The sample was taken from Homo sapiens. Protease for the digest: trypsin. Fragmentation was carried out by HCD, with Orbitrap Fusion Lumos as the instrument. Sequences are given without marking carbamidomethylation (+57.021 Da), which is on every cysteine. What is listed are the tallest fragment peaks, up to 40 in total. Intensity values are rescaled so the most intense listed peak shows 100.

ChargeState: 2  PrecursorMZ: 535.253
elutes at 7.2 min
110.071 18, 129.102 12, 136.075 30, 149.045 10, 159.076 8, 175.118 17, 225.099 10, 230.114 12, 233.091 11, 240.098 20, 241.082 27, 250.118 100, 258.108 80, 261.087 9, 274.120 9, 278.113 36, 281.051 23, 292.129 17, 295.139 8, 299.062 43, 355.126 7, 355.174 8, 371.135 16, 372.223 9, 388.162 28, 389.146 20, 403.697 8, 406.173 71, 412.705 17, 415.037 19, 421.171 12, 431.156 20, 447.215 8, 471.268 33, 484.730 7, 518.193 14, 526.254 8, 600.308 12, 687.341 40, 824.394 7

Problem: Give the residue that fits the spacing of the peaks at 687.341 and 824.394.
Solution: Observed difference: 137.053. Matching residue: histidine (H). Residue mass: 137.059.

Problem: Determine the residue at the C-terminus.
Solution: The residue is arginine (R).

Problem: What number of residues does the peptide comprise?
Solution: The peptide has 10 residues.

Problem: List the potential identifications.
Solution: TGSHSEPQAR [high, 99%]

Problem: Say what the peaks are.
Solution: 175.118 y1 | 471.268 y4 | 600.308 y5 | 687.341 y6 | 824.394 y7 | 412.705 y7++ | 484.730 y9++ | 159.076 b2 | 403.697 y7-H2O++ | 447.215 y8-H2O++ | 526.254 precursor-H2O++ | 110.071 imm(H)

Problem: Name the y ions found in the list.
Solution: y1, y4, y5, y6, y7 and y9.

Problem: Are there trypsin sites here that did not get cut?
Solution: The peptide contains none.